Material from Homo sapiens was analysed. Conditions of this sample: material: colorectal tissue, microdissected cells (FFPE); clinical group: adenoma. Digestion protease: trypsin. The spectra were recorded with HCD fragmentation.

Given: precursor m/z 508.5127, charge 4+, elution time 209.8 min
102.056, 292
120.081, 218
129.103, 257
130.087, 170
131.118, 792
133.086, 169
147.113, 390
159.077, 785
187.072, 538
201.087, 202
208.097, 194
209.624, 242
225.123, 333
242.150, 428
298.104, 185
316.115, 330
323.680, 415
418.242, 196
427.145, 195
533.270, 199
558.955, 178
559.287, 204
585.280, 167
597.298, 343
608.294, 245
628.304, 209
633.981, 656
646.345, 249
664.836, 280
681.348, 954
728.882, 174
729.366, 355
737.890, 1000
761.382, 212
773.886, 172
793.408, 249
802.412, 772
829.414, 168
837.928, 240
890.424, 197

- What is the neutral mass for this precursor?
  The m/z less the proton mass (1.00728), all multiplied by 4, is 2030.022 Da.

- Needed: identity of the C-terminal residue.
  It is lysine (K).

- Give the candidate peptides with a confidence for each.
  1. LQDAEIARLMEDLDRN(deam)K (very strong, 99%)

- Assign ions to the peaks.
  immonium E: 102.056
y1-H2O: 129.103
y1-NH3: 130.087
y1: 147.113
internal-DA-CO: 159.077
internal-DA: 187.072
internal-AE: 201.087
y3^2: 209.624
b2-NH3: 225.123
b2: 242.150
internal-DAE-H2O: 298.104
internal-DAE: 316.115
y5^2: 323.680
y3: 418.242
y4: 533.270
y14^3: 558.955
y14^3+i: 559.287
y15^3: 597.298
y11^2: 681.348
y12-H2O^2: 728.882
y12^2: 737.890
y6: 761.382
y13-H2O^2: 793.408
y13^2: 802.412
y14-NH3^2: 829.414
y14^2: 837.928
y7: 890.424